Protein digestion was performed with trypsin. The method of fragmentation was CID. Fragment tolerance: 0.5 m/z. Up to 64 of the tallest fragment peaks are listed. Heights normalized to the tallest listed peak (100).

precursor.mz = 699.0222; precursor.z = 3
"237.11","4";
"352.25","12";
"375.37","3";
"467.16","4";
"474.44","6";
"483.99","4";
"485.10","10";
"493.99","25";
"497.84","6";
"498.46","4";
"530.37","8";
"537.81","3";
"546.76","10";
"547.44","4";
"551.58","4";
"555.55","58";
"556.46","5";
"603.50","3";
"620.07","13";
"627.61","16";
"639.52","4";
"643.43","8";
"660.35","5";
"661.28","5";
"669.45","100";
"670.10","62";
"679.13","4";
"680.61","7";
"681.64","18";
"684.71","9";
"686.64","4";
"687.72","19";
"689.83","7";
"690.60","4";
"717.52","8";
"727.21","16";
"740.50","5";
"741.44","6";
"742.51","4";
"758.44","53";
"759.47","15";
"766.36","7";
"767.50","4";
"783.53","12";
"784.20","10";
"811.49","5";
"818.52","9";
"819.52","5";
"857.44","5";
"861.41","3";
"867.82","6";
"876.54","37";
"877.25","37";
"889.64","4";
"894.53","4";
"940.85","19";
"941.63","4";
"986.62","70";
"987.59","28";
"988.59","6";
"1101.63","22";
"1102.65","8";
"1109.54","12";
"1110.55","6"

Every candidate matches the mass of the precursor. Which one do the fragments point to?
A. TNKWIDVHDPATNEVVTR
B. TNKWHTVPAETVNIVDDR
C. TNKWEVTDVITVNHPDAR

A (TNKWIDVHDPATNEVVTR). For the b and y ions, the match counts are 27 for A, 5 for B and 8 for C.

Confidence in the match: almost certain, 99%
Annotation: 375.37 (y3), 474.44 (y4), 485.10 (y13^3 or y9-18^2), 493.99 (y9^2), 497.84 (b8^2), 530.37 (b4), 551.58 (y10^2), 555.55 (b9^2), 603.50 (y5), 620.07 (y11^2), 627.61 (y16^3), 639.52 (b11^2), 643.43 (b5), 669.45 (y12^2), 689.83 (b12^2), 717.52 (y6), 727.21 (y13^2), 740.50 (b6-18), 741.44 (b6-17), 758.44 (b6), 759.47 (b6 isotope), 783.53 (y14^2), 811.49 (b14^2), 818.52 (y7), 819.52 (y7 isotope), 857.44 (b7), 876.54 (y15^2), 889.64 (y8), 940.85 (y16^2), 986.62 (y9), 987.59 (y9 isotope), 1101.63 (y10), 1102.65 (y10 isotope), 1109.54 (b9), 1110.55 (b9 isotope)